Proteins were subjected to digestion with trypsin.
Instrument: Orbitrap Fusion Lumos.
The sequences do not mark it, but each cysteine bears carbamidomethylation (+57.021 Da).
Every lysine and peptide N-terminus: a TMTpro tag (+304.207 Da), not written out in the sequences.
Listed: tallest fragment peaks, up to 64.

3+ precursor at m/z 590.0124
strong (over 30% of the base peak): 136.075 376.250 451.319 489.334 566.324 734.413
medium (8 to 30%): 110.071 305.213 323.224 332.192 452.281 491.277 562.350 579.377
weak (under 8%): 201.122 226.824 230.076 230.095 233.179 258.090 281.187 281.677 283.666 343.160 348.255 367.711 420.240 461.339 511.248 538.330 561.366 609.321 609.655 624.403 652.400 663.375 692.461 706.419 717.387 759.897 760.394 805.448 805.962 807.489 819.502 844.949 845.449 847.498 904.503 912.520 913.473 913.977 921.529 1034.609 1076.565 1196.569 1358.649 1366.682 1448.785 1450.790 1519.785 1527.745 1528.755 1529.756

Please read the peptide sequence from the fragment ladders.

The neutral mass of the precursor (m/z 590.0124, 3+) is 1767.015 Da.

y series, read from the C-terminus, beginning at water plus a proton (19.018):
y1 451.319: +432.301 = K(+304.21)
y2 579.377: +128.058 = Q
y3 692.461: +113.084 = L/I
y4 807.489: +115.028 = D
y5 921.529: +114.040 = N
y6 1034.609: +113.080 = L/I
Gap between the last y ion and the whole peptide (MH+): 733.41 = unidentified residues

The b series goes from the N-terminus, and its starting value is a proton (1.007):
b1 452.281: +451.274 = F with the terminal +304.21
b2 566.324: +114.043 = N
b3 663.375: +97.051 = P
b4 734.413: +71.038 = A
b5 847.498: +113.085 = L/I
b7 1076.565: +229.067 = tentatively D + N, order unknown
MH+ - H2O - last b ion: 673.45 = unidentified residues

FNPAINDLQK is the matched peptide, and its calculated mass is 1767.018 Da. The masses do not tell L from I, so that choice is not read from the ladders.

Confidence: 0.99
Marked peaks: 451.319 = y1 +K; 579.377 = y2 +Q; 692.461 = y3 +L; 807.489 = y4 +D; 921.529 = y5 +N; 1034.609 = y6 +I; 452.281 = b1 +F; 566.324 = b2 +N; 663.375 = b3 +P; 734.413 = b4 +A; 847.498 = b5 +I; 1076.565 = b7 +ND; 561.366 = y2-18; 562.350 = y2-17; 281.677 = y2-17^2; 904.503 = y5-17; 717.387 = b4-17; 538.330 = a2; 706.419 = a4; 819.502 = a5; 230.076 = int ND; 343.160 = int IND; 511.248 = int PAIND; 305.213 = intact tag